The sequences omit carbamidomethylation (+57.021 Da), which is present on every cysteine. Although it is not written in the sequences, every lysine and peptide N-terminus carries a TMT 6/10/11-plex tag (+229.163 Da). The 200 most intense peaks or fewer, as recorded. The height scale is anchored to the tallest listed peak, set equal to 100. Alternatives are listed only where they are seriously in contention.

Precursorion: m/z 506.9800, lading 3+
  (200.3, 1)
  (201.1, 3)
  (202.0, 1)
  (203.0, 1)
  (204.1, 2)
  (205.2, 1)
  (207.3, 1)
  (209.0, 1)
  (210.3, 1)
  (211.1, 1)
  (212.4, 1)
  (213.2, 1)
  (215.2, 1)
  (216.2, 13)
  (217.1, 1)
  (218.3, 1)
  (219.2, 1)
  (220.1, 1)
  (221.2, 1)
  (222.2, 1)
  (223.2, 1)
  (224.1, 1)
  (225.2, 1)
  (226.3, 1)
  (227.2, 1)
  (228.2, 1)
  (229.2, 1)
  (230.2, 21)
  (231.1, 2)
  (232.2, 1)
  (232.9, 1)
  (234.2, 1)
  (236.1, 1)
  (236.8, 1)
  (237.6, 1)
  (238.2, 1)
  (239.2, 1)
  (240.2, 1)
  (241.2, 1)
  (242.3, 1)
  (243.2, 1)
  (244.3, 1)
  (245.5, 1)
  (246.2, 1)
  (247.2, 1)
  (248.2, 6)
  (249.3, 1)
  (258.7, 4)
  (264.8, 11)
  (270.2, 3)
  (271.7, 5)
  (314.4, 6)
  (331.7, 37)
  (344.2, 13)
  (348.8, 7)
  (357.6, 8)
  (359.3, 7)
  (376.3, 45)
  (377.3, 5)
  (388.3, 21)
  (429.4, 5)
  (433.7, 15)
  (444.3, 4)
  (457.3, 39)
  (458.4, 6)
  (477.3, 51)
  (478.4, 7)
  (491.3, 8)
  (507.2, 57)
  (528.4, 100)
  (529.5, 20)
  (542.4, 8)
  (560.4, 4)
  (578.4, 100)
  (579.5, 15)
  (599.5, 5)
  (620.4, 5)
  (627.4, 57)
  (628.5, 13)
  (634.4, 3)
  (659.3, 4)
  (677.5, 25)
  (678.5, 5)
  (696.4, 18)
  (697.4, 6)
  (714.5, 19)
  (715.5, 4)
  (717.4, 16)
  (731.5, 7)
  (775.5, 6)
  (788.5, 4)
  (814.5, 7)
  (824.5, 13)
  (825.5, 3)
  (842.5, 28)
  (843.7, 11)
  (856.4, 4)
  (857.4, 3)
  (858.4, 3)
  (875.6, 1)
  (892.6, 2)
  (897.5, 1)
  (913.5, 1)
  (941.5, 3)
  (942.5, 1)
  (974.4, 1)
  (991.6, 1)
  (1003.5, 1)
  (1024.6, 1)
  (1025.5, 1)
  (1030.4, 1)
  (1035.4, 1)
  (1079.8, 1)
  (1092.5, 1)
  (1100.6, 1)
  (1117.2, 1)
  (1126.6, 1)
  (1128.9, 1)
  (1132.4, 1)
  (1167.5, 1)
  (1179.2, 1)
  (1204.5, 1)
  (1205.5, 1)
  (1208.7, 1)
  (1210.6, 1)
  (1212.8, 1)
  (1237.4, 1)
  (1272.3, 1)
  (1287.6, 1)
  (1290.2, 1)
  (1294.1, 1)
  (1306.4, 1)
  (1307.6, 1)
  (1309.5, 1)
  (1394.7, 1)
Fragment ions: 376.3 y1, 477.3 y2, 578.4 y3, 677.5 y4, 892.6 y6, 344.2 b1, 457.3 b2, 528.4 b3, 264.8 b3++, 627.4 b4, 714.5 b5, 842.5 b6, 941.5 b7, 359.3 y1-NH3, 560.4 y3-H2O, 788.5 y5-NH3, 696.4 b5-H2O, 348.8 b5-H2O++, 824.5 b6-H2O, 429.4 a2, 599.5 a4, 377.3 y1 M+1, 458.4 b2 M+1, 478.4 y2 M+1, 529.5 b3 M+1, 579.5 y3 M+1, 628.5 b4 M+1, 678.5 y4 M+1, 715.5 b5 M+1, 843.7 b6 M+1, 942.5 b7 M+1
Matches:
#1 NLAVSQVTTK (0.99)
Mods: only the fixed ones
Molecular formula: C61[13C]8H121N15[15N]2O20
Bond coverage: 9 of 9
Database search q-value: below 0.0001
Source protein: Beta-1,4 N-acetylgalactosaminyltransferase 1 (B4galnt1, Q09200)
Position in protein: 341-350
Organism: Mus musculus
Measured neutral mass: 1517.918 Da

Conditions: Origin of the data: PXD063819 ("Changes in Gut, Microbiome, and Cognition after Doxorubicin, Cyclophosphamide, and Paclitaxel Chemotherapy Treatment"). Organism of origin: Mus musculus. Mice were treated with chemotherapy (doxorubicin, cyclophosphamide and paclitaxel) to relate intestinal inflammation, gut microbiome changes and cognitive changes. Proteins were quantified in one TMT multiplex combining treated and control samples, split into basic-pH super-fractions. The sample was digested using trypsin. Data were collected on Orbitrap Eclipse. MS2 resolution: low (0.5 m/z tolerance).